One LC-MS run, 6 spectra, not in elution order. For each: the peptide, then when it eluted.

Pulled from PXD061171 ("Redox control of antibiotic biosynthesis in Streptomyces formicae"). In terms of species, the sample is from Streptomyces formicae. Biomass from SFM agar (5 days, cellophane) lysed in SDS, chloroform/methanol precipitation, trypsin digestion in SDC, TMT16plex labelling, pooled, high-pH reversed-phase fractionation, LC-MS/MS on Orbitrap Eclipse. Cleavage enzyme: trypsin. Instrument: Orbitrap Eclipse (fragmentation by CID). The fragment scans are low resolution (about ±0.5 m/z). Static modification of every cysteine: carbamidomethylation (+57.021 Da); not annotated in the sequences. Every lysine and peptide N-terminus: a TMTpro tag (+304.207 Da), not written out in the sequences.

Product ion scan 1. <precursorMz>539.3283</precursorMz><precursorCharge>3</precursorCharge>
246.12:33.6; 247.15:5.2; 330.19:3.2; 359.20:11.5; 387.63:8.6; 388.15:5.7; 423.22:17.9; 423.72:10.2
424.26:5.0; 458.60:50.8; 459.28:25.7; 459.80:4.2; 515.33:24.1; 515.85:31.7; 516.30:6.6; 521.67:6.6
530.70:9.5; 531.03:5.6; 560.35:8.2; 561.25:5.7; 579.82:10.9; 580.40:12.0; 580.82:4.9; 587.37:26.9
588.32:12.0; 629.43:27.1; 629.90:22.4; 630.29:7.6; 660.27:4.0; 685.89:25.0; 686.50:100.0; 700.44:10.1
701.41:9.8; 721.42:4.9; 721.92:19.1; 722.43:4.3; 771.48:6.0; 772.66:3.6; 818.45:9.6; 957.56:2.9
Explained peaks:
y2+	246.12
b4++	330.19
y3+	359.20
b6++	423.22
b7++	458.60
b8++	515.33
b3+	560.35
b9++	579.82
y5+	587.37
y5+ 13C	588.32
b10++	629.43
b11++	685.89
y6+	700.44
b12++	721.92
y7+	771.48
y7+ 13C	772.66
y9+	957.56
Match: AALVDAAIEVLAR
Confidence: 99%
Elution time: 108.0 minutes

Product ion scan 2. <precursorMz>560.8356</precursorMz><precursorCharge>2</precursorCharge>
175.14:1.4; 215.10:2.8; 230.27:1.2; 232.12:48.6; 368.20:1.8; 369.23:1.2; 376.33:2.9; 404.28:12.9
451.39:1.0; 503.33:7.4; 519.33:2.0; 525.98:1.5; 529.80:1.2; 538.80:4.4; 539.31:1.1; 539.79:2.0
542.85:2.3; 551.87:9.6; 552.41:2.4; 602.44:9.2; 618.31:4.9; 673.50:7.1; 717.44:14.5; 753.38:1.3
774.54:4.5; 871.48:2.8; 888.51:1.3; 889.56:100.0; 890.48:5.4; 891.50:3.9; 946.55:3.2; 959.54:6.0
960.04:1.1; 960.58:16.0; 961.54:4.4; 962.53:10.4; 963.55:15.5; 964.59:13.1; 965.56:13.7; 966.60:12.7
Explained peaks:
y1+	175.14
y2-NH3+	215.10
y2+	232.12
a1+	376.33
b1+	404.28
b2+	503.33
precursor-H2O++	551.87
b3+	602.44
y6+	618.31
b4+	673.50
y7+	717.44
b5+	774.54
b6-H2O+	871.48
b6+	889.56
b6+ 13C	890.48
b7+	946.55
Match: VVVATDGR
Confidence: 99%
Elution time: 48.9 minutes

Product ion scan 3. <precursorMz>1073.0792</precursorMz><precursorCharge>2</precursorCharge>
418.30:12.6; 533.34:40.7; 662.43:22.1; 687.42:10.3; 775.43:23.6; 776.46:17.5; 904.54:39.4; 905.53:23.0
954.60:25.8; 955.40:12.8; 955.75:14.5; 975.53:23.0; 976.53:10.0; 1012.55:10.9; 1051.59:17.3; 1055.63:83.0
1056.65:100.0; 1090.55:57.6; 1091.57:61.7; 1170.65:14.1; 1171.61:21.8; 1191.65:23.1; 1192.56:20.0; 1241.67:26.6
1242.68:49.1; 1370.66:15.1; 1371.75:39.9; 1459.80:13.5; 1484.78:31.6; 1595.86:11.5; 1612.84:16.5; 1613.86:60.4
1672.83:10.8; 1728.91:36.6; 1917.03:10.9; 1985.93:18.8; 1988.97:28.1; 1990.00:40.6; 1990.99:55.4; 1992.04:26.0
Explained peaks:
b1+	418.30
b2+	533.34
b3+	662.43
y6+	687.42
b4+	775.43
b5+	904.54
b5+ 13C	905.53
y9+	954.60
y9+ 13C	955.40
b6+	975.53
b6+ 13C	976.53
y10+	1055.63
b7+	1090.55
y11+	1170.65
b8+	1191.65
b8+ 13C	1192.56
y12+	1241.67
y13+	1370.66
y15-NH3+	1595.86
y15+	1612.84
Match: LDELEADTPAVAAALWR
Confidence: 99%
Elution time: 99.4 minutes

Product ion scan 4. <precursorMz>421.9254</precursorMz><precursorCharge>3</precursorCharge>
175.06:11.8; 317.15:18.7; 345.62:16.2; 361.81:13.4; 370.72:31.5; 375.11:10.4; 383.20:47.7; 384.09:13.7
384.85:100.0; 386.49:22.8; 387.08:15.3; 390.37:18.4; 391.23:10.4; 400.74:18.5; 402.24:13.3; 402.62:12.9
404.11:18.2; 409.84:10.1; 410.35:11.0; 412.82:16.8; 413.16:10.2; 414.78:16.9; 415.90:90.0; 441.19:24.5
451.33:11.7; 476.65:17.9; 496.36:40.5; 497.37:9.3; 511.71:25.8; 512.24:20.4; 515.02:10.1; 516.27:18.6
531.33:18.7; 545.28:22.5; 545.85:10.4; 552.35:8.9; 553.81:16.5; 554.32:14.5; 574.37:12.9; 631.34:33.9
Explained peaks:
y1+	175.06
y5++	317.15
y6++	345.62
y3+	383.20
y3+ 13C	384.09
b5++	384.85
a1+	390.37
precursor-H2O+++	415.90
b6++	441.19
y4+	496.36
y4+ 13C	497.37
b8++	545.28
b3+	574.37
b4+	631.34
Match: LGVGHLAHR
Confidence: 99%
Elution time: 46.2 minutes

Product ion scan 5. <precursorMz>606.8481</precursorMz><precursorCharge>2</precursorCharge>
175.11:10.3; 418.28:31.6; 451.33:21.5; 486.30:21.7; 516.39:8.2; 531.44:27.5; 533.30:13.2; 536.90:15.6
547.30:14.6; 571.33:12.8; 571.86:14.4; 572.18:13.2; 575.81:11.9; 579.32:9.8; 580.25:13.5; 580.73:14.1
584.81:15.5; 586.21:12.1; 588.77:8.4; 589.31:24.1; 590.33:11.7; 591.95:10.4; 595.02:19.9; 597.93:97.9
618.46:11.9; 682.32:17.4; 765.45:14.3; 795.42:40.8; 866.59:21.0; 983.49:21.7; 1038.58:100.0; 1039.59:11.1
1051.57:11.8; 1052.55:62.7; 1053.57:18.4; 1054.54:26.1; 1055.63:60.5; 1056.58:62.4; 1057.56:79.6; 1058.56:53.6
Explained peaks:
y1+	175.11
b1+	418.28
b2+	531.44
precursor-H2O++	597.93
b3+	618.46
y6+	682.32
b4+	765.45
y7+	795.42
b5+	866.59
b7+	1038.58
b7+ 13C	1039.59
Match: LLSFTGDR
Confidence: 99%
Elution time: 77.4 minutes

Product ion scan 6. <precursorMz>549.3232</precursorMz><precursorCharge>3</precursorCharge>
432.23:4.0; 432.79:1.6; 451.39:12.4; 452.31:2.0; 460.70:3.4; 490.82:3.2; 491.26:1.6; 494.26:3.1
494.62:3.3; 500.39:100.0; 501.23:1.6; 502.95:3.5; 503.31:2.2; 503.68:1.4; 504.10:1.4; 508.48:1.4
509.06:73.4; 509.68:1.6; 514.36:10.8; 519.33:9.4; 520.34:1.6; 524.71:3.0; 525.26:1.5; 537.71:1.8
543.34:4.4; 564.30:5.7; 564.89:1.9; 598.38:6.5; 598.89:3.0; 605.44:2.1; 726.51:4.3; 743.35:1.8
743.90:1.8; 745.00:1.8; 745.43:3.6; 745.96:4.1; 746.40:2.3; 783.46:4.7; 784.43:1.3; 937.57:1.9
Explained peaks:
y5++	432.23
y1+	451.39
y1+ 13C	452.31
b5++	460.70
b2+	519.33
b2+ 13C	520.34
y7++	564.30
b8++	598.38
y4+	726.51
b4+	783.46
b4+ 13C	784.43
Match: TLYTHFAGK
Confidence: 99%
Elution time: 69.1 minutes